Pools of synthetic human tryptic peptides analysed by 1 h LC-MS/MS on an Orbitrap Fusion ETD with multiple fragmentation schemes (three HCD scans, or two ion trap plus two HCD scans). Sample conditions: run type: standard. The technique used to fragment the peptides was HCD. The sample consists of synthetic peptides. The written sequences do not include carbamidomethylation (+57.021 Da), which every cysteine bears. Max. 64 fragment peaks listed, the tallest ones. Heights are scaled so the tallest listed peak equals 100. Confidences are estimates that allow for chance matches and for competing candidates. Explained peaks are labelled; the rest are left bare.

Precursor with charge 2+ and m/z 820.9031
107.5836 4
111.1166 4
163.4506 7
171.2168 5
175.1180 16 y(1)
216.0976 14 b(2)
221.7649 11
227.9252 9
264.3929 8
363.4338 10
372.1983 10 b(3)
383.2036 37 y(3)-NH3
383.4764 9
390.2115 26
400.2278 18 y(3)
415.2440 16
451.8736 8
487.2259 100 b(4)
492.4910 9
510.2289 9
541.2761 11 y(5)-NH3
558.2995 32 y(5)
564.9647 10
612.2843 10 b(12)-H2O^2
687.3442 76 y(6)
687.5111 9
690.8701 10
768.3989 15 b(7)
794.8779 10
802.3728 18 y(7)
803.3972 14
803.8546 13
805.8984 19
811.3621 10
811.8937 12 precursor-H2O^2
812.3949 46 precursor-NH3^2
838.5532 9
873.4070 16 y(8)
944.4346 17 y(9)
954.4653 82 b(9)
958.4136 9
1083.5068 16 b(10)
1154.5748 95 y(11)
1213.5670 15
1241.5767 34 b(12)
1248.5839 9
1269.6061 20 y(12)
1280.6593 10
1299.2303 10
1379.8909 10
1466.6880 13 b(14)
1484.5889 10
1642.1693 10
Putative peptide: SQRDPLAADESAPQR, probability 99%
Precursor error: +0.1 ppm; Share of listed intensity explained: 69%; Order not fixed by the main ion series: S1-Q2, P5-L6, S11-A12, P13-Q14